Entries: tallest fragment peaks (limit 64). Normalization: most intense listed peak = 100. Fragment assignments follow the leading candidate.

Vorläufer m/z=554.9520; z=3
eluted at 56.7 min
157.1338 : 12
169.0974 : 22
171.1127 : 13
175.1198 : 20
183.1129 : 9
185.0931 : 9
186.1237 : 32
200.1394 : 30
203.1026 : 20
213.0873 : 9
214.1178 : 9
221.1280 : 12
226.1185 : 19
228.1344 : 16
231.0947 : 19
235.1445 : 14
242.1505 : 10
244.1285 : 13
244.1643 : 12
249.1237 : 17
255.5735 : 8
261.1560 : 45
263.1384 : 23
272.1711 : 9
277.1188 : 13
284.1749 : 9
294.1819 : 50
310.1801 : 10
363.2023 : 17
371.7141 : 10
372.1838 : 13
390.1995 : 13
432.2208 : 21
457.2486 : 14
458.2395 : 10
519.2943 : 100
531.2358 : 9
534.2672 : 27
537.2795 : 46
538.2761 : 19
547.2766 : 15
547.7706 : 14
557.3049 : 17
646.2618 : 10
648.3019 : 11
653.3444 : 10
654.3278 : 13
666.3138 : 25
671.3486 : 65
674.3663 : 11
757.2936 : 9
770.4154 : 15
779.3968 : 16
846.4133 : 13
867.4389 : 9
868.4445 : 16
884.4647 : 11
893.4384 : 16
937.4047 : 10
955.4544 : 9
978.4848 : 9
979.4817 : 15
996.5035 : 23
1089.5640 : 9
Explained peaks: 261.1560 -> y2, 390.1995 -> y3, 666.3138 -> y5, 779.3968 -> y6, 893.4384 -> y7, 214.1178 -> b3, 557.3049 -> b6, 671.3486 -> b7, 770.4154 -> b8, 884.4647 -> b9, 244.1285 -> y2-NH3, 372.1838 -> y3-H2O, 648.3019 -> y5-H2O, 653.3444 -> b7-H2O, 654.3278 -> b7-NH3, 867.4389 -> b9-NH3, 186.1237 -> a3, 458.2395 -> internal-K[+57.0215]GTN
Match: GGVK[+57.0215]GTNVNLEFENK (55%) / [+57.0215]-GGVKGTNVNLEFENK (15%)
The site of the modification is ambiguous.

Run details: The biological source of the sample is Bombyx mori. Recorded for this sample: material: whole animal; time: egg, freshly laid (white); stage: egg. Peptides were generated by digestion with trypsin. Fragmentation: HCD; instrument: Orbitrap Exploris 480.